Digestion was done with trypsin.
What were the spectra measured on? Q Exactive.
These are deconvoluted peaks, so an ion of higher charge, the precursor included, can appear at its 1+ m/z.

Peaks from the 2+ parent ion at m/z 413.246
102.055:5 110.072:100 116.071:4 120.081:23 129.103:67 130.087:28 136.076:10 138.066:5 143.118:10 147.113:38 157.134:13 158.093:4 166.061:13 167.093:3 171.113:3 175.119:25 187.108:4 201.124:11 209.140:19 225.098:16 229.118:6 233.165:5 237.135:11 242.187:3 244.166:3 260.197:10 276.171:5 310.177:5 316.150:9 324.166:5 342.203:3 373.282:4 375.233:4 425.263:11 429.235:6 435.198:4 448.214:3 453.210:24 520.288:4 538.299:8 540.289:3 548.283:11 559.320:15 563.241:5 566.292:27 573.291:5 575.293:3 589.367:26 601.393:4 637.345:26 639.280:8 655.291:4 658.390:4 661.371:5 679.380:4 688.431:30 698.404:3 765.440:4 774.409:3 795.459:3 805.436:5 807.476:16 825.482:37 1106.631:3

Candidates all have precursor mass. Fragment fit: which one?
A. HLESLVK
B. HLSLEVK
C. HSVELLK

C - HSVELLK.

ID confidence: confident, 99%
Fragment annotation: 147.113 (y1), 260.197 (y2), 373.282 (y3), 601.393 (y5), 688.431 (y6), 225.098 (b2), 324.166 (b3), 453.210 (b4), 566.292 (b5), 679.380 (b6), 129.103 (y1-H2O), 130.087 (y1-NH3), 242.187 (y2-H2O), 435.198 (b4-H2O), 548.283 (b5-H2O), 661.371 (b6-H2O), 538.299 (a5), 825.482 (prec), 316.150 (internal SVE), 342.203 (internal VEL), 429.235 (internal SVEL), 102.055 (imm E), 110.072 (imm H)